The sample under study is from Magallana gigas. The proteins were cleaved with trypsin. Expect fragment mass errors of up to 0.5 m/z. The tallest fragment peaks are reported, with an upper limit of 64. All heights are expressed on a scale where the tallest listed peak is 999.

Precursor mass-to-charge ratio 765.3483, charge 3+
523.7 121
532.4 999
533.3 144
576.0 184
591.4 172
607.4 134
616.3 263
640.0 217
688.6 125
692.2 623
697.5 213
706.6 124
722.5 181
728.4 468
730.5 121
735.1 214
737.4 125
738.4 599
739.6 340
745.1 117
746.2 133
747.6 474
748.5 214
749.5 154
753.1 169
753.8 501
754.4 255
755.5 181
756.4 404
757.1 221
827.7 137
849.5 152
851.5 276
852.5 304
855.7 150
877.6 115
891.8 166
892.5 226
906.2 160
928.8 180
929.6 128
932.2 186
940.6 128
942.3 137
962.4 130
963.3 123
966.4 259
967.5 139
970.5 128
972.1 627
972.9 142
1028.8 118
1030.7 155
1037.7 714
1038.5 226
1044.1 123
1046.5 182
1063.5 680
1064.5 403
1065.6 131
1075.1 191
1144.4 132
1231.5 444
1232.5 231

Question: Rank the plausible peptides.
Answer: GYMC[Carbamidomethyl]ELFDKSPDLFEDSLK, probability 0.99

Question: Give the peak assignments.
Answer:
mz,ion
532.4,y9++
576.0,y10++
591.4,y5
616.3,b10++
640.0,y11++
692.2,y17+++
697.5,y12++
722.5,b12++
738.4,y6
739.6,y6 isotope
754.4,b6
827.7,y14++
851.5,y7
852.5,b14++
966.4,y8
967.5,y8 isotope
972.1,y16++
1037.7,y17++
1063.5,y9
1064.5,y9 isotope
1144.4,b9
1231.5,b10
1232.5,b10 isotope

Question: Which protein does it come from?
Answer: Saccharopine dehydrogenase (NAD(+), L-glutamate-forming) (A0A8W8LL21), residues 810 to 828; number of other genes with the same peptide: 1.

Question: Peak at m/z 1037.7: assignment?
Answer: m/z: 1037.7 | Ion: y17++ | Description: the last 17 residues (MCELFDKSPDLFEDSLK), charge 2+